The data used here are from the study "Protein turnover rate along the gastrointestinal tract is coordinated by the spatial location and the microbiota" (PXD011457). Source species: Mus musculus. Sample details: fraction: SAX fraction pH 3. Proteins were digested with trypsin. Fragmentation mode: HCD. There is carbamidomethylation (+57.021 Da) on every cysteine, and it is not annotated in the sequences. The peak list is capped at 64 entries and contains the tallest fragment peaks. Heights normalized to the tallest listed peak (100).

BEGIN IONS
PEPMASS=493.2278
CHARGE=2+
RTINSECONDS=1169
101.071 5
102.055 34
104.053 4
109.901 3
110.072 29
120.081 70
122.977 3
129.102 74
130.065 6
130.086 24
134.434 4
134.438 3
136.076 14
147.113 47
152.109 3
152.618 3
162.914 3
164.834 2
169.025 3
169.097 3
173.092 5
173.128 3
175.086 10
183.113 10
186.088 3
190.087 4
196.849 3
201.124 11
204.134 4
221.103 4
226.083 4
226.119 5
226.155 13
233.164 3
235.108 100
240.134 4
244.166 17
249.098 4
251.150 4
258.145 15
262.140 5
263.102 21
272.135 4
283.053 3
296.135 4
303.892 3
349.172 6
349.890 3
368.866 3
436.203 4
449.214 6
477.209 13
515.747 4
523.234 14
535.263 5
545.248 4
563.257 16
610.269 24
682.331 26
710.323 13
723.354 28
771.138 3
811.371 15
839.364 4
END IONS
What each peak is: imm F at 120.08 | y(1)-18 at 129.10 | y(1)-17 at 130.09 | y(1) at 147.11 | internal LS-28 at 173.13 | internal LS-18 at 183.11 | internal LS at 201.12 | a(2) at 235.11 | y(2) at 262.14 | b(2) at 263.10 | y(3) at 349.17 | y(4) at 436.20 | y(5) at 523.23 | y(6) at 610.27 | y(7) at 723.35
Match: DFLSSSSDK (99%)
Modified residues: none; Calculated mass: 984.4400 Da; Precursor mass error: +1.1 ppm; Intensity explained: 56%; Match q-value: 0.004; Protein match: Hydroxymethylglutaryl-CoA synthase, mitochondrial (Hmgcs2, P54869); Termini: one end was not made by the enzyme